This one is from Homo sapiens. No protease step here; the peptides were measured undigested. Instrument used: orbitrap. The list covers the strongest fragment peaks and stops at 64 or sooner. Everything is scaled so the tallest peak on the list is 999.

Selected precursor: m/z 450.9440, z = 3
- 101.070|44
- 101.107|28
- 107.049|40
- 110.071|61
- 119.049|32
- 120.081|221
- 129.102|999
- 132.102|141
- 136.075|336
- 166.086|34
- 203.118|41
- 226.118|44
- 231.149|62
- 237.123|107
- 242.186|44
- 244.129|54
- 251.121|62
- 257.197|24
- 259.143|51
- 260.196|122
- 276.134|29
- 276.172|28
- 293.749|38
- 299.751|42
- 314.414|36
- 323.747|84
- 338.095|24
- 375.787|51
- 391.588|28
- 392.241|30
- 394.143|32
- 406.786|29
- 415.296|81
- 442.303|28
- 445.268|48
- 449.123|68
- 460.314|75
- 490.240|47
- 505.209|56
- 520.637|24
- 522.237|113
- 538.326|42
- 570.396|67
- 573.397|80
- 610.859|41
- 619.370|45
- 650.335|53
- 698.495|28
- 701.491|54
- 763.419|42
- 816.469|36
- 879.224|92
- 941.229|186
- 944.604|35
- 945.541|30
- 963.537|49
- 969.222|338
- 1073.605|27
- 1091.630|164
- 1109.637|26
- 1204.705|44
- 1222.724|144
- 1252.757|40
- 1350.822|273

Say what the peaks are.
y1 +L: 132.102
y2 +K: 260.196
y4 +SL: 460.314
y5 +L: 573.397
y6 +K: 701.491
y7²⁺ +K: 415.296
y8 +D: 944.604
y9²⁺ +M: 538.326
y10 +F: 1222.724
b2 +KF: 276.172
b4 +MD: 522.237
b5 +K: 650.335
b9: 1091.630
y2-H2O: 242.186
y4-H2O: 442.303
y7-NH3²⁺: 406.786
y10-H2O: 1204.705
b2-NH3: 259.143
b4-NH3: 505.209
b9-H2O: 1073.605
a1: 101.107
p-NH3³⁺: 445.268
p: 1350.822
int FMD: 394.143
imm. F: 120.081

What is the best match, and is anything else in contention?
KFMDKKLSLKL (99%)